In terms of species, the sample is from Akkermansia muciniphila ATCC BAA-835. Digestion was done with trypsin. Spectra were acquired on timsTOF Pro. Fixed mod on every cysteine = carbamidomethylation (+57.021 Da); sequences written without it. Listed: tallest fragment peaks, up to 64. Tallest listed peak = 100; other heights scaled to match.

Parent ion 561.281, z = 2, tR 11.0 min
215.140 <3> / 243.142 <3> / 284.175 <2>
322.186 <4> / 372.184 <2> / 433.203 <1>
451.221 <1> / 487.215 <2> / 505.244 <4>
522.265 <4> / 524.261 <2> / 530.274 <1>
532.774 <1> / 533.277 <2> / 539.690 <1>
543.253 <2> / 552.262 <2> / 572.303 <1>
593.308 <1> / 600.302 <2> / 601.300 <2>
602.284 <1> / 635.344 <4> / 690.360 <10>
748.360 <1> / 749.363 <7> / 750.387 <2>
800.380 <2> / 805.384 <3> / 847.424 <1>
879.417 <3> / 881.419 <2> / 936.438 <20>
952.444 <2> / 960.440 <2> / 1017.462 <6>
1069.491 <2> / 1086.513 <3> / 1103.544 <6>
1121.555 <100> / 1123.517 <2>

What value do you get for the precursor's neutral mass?
Taking the proton mass 1.00728 off the m/z and then multiplying by 2 gives 1120.547 Da.

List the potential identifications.
GKGEDIAEFR
Conf.: near certain, 99%
Other possibilities: none found

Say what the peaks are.
243.142 b3; 322.186 y2; 372.184 b4; 487.215 b5; 505.244 y4-NH3; 522.265 y4; 524.261 y9-NH3^2; 532.774 y9^2; 572.303 a6; 600.302 b6; 635.344 y5; 750.387 y6; 800.380 b8; 879.417 y7; 936.438 y8; 1121.555 parent